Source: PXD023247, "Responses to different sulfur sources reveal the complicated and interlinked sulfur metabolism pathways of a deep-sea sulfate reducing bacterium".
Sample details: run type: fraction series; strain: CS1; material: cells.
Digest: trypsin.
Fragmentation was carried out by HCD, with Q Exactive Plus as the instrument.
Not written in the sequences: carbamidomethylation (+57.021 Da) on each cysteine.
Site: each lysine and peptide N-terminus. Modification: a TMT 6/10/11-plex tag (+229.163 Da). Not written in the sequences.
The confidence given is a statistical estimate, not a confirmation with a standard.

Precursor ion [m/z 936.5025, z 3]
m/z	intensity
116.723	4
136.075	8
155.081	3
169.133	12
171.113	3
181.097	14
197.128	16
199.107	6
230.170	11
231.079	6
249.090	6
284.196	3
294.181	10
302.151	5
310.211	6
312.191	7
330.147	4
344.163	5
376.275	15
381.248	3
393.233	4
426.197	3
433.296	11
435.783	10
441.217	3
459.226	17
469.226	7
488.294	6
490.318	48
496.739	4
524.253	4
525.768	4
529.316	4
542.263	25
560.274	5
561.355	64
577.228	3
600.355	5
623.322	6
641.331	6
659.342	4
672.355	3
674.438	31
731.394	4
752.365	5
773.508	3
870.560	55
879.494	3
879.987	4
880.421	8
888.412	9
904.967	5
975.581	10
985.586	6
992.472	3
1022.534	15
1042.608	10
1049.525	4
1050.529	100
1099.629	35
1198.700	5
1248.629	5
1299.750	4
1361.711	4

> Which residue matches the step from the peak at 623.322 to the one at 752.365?
The gap comes to 129.043. The residue that fits is glutamate (E), residue mass 129.043.

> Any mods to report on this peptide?
Yes, the peptide has oxidation on M11.

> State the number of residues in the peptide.
Residue count: 23.

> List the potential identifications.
{"YTEEQGIPTIM[+15.9949]TVGGDPVIAGGK": "very strong, 99%"}

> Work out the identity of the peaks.
136.075 = imm(Y) | 169.133 = internal PV-CO | 171.113 = internal GI | 181.097 = internal PT-H2O | 197.128 = internal PV | 199.107 = internal PT | 230.170 = intact tag | 231.079 = internal M[+15.9949]T-H2O | 249.090 = internal M[+15.9949]T | 284.196 = internal VIA | 294.181 = internal IPT-H2O | 310.211 = internal PVI | 312.191 = internal IPT | 376.275 = y1 | 381.248 = internal PVIA | 393.233 = b1 | 433.296 = y2 | 435.783 = y7(2+) | 459.226 = internal PTIM[+15.9949] | 490.318 = y3 | 560.274 = internal PTIM[+15.9949]T | 561.355 = y4 | 623.322 = b3 | 659.342 = internal PTIM[+15.9949]TV | 674.438 = y5 | 752.365 = b4 | 773.508 = y6 | 870.560 = y7 | 879.494 = y16(2+) | 880.421 = b5 | 985.586 = y8 | 1022.534 = a7 | 1042.608 = y9 | 1050.529 = b7 | 1099.629 = y10 | 1198.700 = y11 | 1248.629 = b9 | 1299.750 = y12 | 1361.711 = b10
Apparently also in the isolation window: EAVAMM[+15.9949]GGYGITEDCPGFLGQK (3+), giving 529.316 = b3 | 600.355 = b4 | 731.394 = b5 | 975.581 = y7 | 992.472 = b8